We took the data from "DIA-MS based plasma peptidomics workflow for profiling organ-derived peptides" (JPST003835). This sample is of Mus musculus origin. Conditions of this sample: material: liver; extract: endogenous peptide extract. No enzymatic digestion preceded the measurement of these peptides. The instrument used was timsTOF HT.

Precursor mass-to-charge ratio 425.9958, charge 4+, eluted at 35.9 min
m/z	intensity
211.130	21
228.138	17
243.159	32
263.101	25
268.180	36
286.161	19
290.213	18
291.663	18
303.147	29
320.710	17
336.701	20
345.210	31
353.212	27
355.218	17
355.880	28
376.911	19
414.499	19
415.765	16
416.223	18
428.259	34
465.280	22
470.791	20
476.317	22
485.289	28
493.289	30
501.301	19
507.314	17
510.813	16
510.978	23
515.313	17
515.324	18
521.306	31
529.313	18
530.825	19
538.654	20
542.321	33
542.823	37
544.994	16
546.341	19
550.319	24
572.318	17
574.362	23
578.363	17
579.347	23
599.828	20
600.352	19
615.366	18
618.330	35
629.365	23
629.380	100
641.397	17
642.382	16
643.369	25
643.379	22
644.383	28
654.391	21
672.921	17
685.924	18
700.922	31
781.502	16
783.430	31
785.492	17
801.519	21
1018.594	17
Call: ARKFDVLRAVELFH (0.90)
Mods: none | Backbone bonds with an ion: 5 of 13 | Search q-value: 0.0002 | Protein: Tyrosine-protein phosphatase non-receptor type 9 (Ptpn9, O35239) | Taxon: Mus musculus | Neutral mass: 1699.954 Da | Order taken from the database: A1-F4, V6-A9, V10-E11, F13-H14
Matched peaks:
303.147: y(2)
416.223: y(3)
542.321: y(9)^2
599.828: y(10)^2
618.330: b(5)
529.313: b(9)^2
353.212: b(9)^3
643.369: b(11)^2
485.289: b(4)-18
542.823: y(9)^2 isotope